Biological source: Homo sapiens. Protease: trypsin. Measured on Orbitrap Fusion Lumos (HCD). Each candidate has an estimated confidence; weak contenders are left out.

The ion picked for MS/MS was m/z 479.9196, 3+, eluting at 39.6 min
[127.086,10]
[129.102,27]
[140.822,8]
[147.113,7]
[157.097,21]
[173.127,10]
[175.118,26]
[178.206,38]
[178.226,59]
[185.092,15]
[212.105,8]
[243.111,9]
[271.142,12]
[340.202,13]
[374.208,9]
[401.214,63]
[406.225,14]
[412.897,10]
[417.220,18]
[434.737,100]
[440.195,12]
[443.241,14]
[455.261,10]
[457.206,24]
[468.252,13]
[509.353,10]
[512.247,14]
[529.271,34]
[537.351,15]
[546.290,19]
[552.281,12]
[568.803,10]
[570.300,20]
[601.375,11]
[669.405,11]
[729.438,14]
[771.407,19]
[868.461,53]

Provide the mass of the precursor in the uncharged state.
Mass (neutral) 1436.737 Da, computed as (m/z − 1.00728) × 3.

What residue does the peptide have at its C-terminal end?
Arginine, written R.

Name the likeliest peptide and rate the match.
SPGGSALPK[GG]QPER (0.99)

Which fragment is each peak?
| m/z | ion |
|---|---|
| 157.10 | a2 |
| 175.12 | y1 |
| 185.09 | b2 |
| 401.21 | y3 |
| 434.74 | y6++ |
| 457.21 | b6 |
| 468.25 | internal PK[GG]Q |
| 512.25 | y4-NH3 |
| 529.27 | y4 |
| 552.28 | b7-H2O |
| 771.41 | y5 |
| 868.46 | y6 |

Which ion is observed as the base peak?
At m/z 434.737 the ion is y6++, which denotes the last 6 residues (PKQPER), charge 2+.

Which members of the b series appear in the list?
b2 and b6.

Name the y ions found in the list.
y1, y3, y4, y5 and y6.

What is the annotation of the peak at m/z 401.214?
mz=401.214; ion=y3; description=the last 3 residues (PER), charge 1+